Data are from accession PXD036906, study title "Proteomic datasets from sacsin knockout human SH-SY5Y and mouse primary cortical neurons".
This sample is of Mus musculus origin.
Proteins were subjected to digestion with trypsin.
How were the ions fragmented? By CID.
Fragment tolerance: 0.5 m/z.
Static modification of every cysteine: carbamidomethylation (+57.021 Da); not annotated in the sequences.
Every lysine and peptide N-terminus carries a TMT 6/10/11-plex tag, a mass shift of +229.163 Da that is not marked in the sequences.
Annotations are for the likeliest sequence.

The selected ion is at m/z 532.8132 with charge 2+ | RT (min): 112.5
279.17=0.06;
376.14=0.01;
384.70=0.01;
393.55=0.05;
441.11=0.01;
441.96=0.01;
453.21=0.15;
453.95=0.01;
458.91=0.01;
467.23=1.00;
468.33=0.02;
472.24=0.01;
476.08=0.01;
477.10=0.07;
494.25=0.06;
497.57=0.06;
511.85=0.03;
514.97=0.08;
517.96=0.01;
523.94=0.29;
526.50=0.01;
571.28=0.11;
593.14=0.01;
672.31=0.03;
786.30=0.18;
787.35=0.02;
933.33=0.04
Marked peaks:
* 523.94 = p-18^2
* 786.30 = b5
* 571.28 = b3
* 477.10 = y4-17
* 494.25 = y4
* 279.17 = y2
* 933.33 = b6
* 672.31 = b4
* 787.35 = b5 isotope
Likeliest peptide: EIVTNFL
P(correct): 99%
Formula: C47[13C]4H82N9[15N]O14
Explained intensity: 36%
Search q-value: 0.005
Protein match: ATP synthase F(1) complex subunit alpha, mitochondrial (Atp5f1a, Q03265)
Measured neutral mass: 1063.612 Da
Peptide ends: one end was not made by the enzyme